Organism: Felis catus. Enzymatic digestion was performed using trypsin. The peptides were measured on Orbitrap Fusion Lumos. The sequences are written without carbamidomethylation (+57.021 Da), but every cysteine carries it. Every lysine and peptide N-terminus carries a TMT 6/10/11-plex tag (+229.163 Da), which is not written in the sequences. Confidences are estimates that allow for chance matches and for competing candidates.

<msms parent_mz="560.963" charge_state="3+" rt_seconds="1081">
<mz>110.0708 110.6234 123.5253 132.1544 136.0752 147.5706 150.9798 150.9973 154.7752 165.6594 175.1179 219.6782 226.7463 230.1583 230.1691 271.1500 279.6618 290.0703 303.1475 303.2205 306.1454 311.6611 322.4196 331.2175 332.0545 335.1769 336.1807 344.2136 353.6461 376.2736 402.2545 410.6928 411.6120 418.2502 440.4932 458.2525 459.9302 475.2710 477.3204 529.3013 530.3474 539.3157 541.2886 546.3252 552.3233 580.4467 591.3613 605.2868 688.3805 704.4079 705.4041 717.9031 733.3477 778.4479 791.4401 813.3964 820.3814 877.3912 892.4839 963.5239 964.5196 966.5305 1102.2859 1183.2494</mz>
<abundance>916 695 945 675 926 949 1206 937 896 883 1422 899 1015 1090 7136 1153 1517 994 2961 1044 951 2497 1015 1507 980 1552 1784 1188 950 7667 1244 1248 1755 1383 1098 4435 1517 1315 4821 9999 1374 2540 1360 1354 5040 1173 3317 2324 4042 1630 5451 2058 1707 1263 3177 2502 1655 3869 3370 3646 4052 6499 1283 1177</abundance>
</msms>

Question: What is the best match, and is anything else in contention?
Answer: NNM(ox)QSGVNNTK
Estimated confidence: near certain

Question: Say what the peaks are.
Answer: 376.2736 is y1; 477.3204 is y2; 591.3613 is y3; 705.4041 is y4; 344.2136 is b1; 458.2525 is b2; 605.2868 is b3; 733.3477 is b4; 820.3814 is b5; 877.3912 is b6; 230.1583 is y2-18(2+); 688.3805 is y4-17; 541.2886 is b3-64; 813.3964 is b6-64; 230.1691 is whole tag